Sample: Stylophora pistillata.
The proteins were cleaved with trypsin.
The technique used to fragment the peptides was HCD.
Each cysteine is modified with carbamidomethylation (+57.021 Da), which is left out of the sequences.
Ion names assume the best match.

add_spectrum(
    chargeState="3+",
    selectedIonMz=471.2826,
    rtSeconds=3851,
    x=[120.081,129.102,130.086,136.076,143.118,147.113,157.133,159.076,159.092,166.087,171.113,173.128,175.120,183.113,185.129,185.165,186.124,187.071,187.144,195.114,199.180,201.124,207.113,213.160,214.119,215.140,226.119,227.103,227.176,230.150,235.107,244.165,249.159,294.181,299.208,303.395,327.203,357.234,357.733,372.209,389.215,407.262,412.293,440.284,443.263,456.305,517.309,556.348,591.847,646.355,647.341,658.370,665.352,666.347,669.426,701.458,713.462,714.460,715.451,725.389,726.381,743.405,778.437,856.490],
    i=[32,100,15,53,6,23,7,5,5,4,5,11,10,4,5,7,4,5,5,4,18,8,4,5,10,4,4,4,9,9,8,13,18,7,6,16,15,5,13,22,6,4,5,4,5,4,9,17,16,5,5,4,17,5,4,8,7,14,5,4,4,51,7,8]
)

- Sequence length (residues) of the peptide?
  Residues: 14.

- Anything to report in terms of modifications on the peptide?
  No reportable modification.

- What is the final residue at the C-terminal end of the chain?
  K = lysine.

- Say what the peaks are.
  147.113: y1, 389.215: y4, 195.114: y4²⁺, 517.309: y5, 646.355: y6, 743.405: y7, 372.209: y7²⁺, 856.490: y8, 591.847: y12²⁺, 230.150: b2, 443.263: b5, 556.348: b6, 669.426: b7, 129.102: y1-H2O, 130.086: y1-NH3, 186.124: y2-H2O, 725.389: y7-H2O, 726.381: y7-NH3, 214.119: internal GGV, 327.203: internal GGVL

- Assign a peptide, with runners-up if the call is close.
  TKGGVLLPEKGQGK
Chance of being right: 99%